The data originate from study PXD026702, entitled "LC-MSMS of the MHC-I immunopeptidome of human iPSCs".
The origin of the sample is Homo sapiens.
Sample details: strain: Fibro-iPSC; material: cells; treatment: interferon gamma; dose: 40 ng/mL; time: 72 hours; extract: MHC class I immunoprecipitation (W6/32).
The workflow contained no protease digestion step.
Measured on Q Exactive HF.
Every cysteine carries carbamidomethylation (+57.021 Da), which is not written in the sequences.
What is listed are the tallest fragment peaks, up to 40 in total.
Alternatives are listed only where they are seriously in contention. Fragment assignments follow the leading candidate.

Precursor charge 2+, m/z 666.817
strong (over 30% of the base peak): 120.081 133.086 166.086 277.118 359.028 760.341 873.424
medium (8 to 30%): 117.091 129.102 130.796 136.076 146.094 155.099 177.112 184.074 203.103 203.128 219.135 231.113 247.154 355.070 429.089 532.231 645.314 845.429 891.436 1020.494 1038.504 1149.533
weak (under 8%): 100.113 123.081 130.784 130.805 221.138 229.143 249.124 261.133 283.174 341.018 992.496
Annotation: immonium F 120.081, y1 166.086, y2-H2O 277.118, b4-H2O 532.231, b5-H2O 645.314, b6-H2O 760.341, b7-H2O 873.424, b7 891.436, b8-H2O 1020.494, b8 1038.504, b9-H2O 1149.533
Proposed sequence: EPWHLDIFEF
Match confidence: fairly high
Modified residues: none | Elemental formula: C66H85N13O17 | Share of listed intensity explained: 49% | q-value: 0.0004 | Measured neutral mass: 1331.619 Da